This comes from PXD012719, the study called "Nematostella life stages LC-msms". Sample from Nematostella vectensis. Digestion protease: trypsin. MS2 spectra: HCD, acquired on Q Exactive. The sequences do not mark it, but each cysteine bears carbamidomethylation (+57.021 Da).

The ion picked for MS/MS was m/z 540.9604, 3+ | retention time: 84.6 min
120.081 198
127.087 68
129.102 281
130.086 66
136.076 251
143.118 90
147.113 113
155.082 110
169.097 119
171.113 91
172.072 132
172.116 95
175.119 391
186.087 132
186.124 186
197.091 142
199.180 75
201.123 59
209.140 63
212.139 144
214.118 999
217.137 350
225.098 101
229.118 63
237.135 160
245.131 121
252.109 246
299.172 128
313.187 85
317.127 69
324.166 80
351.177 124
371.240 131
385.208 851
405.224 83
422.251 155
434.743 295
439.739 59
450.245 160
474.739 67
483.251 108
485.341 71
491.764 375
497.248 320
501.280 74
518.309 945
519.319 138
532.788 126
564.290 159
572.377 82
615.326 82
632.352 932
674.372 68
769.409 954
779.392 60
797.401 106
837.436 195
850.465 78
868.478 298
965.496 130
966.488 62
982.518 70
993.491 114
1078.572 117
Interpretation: LGQMILDYDSPLKK
Estimated confidence: strong, 90%
Alternatives: none in contention
PTMs: none
Chemical formula: C73H121N17O22S
Calculated monoisotopic mass: 1619.8593 Da
Explained intensity: 13%
Cleavages seen: 8 of 13
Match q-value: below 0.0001
From protein: Nck-associated protein 1 homolog (napA, A7RU46)
Protein positions: 175-188
Protein's organism: Nematostella vectensis
Neutral mass: 1619.859 Da
Explained peaks:
mz,ion
147.113,y1
485.341,y4
572.377,y5
850.465,y7
965.496,y8
483.251,y8++
1078.572,y9
171.113,b2
299.172,b3
129.102,y1-H2O
130.086,y1-NH3
474.739,y8-NH3++
143.118,a2
136.076,immonium Y